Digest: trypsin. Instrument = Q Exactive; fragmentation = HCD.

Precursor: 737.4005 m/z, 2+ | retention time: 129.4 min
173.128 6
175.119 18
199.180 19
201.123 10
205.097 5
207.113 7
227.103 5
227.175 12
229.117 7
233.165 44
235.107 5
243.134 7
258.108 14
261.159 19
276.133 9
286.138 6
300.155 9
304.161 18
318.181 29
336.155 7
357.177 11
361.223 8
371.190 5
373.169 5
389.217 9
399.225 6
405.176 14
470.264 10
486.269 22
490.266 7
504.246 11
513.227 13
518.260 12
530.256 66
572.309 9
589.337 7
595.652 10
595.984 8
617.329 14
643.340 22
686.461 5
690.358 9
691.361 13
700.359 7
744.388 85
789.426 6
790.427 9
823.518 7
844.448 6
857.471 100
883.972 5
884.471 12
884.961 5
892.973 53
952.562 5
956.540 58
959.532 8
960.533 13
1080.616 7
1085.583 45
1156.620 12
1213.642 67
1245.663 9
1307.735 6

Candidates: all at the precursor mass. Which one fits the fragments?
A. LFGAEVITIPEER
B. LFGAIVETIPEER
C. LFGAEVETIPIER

LFGAEVITIPEER (A). For the b and y ions, the match counts are 15 for A, 11 for B and 12 for C.

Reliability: 99%
Matched peaks:
175.119 → y1
201.123 → internal EV-CO
205.097 → internal FG
227.103 → internal PE
229.117 → internal EV
233.165 → a2
258.108 → internal GAE
261.159 → b2
276.133 → internal FGA
300.155 → internal AEV
304.161 → y2
318.181 → b3
357.177 → internal GAEV
361.223 → a4
389.217 → b4
405.176 → internal FGAE
470.264 → y8-NH3++
490.266 → a5
513.227 → y4-NH3
518.260 → b5
530.256 → y4
589.337 → a6
617.329 → b6
643.340 → y5
744.388 → y6
857.471 → y7
956.540 → y8
1085.583 → y9
1156.620 → y10
1213.642 → y11